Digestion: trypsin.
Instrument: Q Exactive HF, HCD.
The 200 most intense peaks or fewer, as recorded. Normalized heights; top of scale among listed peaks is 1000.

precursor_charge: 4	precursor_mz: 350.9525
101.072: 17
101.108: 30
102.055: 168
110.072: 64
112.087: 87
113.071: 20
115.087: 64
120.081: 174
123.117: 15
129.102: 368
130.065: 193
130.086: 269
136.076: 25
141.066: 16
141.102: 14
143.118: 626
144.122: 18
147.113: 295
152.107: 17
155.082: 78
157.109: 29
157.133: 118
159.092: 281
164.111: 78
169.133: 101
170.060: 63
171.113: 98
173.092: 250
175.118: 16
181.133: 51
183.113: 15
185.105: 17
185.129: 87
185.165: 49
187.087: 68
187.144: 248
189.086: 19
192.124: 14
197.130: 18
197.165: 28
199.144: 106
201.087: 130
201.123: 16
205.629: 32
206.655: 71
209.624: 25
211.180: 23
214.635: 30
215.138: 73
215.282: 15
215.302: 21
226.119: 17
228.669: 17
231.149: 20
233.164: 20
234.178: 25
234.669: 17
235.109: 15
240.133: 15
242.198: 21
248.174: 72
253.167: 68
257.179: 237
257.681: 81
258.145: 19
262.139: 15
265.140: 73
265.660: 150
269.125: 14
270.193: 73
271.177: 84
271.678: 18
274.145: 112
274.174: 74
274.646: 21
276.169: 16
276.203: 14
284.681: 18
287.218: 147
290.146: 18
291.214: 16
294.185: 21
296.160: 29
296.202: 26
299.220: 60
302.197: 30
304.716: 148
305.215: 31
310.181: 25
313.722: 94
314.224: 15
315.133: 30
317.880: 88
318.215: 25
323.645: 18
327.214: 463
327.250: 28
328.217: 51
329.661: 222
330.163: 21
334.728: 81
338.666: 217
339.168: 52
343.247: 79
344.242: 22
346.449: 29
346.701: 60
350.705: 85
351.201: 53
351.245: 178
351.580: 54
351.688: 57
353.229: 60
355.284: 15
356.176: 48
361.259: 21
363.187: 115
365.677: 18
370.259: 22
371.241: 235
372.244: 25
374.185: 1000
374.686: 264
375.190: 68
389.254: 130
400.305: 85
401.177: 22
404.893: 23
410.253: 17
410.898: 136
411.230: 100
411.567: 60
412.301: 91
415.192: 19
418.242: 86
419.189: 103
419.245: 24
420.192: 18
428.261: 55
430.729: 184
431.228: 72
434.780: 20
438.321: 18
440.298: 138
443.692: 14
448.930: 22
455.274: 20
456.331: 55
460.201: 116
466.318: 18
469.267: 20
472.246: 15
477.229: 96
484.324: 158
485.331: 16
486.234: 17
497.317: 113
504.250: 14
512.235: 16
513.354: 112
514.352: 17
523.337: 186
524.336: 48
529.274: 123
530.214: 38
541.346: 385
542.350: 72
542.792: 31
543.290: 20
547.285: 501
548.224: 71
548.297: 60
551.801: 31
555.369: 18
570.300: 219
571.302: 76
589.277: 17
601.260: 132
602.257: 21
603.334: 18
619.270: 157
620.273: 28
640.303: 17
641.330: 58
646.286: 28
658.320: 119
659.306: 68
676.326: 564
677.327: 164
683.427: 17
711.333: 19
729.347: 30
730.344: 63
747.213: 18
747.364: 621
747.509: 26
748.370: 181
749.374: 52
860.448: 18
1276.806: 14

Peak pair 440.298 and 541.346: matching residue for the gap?
The observed gap, 101.048, agrees with the residue mass of threonine (T), 101.048.

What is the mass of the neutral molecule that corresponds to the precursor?
It comes to 1399.781 Da, via (m/z − 1.00728) × 4.

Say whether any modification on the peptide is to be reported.
No, none to report.

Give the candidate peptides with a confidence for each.
GIRLTIAEERDK
Estimated confidence: 99%
Runners-up: none in contention

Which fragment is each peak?
101.108 Imm-K, 102.055 Imm-E, 112.087 Imm-R-NH3, 129.102 y1-H2O, 130.086 y1-NH3, 143.118 a2, 144.122 a2 iso1, 147.113 y1, 157.133 internal-IA-CO, 164.111 b3(2+), 171.113 b2, 173.092 internal-AE-CO, 185.129 internal-IA, 187.144 internal-LT-CO, 197.130 internal-LT-H2O, 201.087 internal-AE, 209.624 y3(2+), 215.138 internal-LT, 242.198 internal-IR-CO, 262.139 y2, 265.140 y4-H2O(2+), 270.193 internal-IR, 271.177 b5(2+), 271.678 b5(2+) iso1, 274.145 y4(2+), 274.646 y4(2+) iso1, 299.220 a3, 327.214 b3, 328.217 b3 iso1, 329.661 y5-H2O(2+), 330.163 y5-H2O(2+) iso1, 338.666 y5(2+), 339.168 y5(2+) iso1, 346.449 precursor-H2O(4+), 353.229 internal-RLT-H2O, 371.241 internal-RLT, 372.244 internal-RLT iso1, 374.185 y6(2+), 374.686 y6(2+) iso1, 375.190 y6(2+) iso2, 401.177 internal-ERD, 410.898 y10(3+), 411.230 y10(3+) iso1, 411.567 y10(3+) iso2, 412.301 a4, 415.192 internal-EER, 418.242 y3, 419.245 y3 iso1, 430.729 y7(2+), 431.228 y7(2+) iso1, 440.298 b4, 472.246 y8-H2O(2+), 484.324 internal-IRLT, 485.331 internal-IRLT iso1, 486.234 internal-AEER, 513.354 a5, 514.352 a5 iso1, 523.337 b5-H2O, 524.336 b5-H2O iso1, 529.274 y4-H2O, 541.346 b5, 542.350 b5 iso1, 547.285 y4, 658.320 y5-H2O, 659.306 y5-NH3, 676.326 y5, 677.327 y5 iso1, 729.347 y6-H2O, 747.364 y6, 748.370 y6 iso1, 749.374 y6 iso2, 860.448 y7

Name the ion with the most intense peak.
m/z 374.185 is due to y6(2+), that is, the last 6 residues (AEERDK), charge 2+.

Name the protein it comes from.
Small ribosomal subunit protein eS4 (Rps4x, P62702), residues 243 to 254 (not unique: other genes encoding it, 1).

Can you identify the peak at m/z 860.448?
The peak at m/z 860.448 is assigned to y7, which represents the last 7 residues (IAEERDK), charge 1+.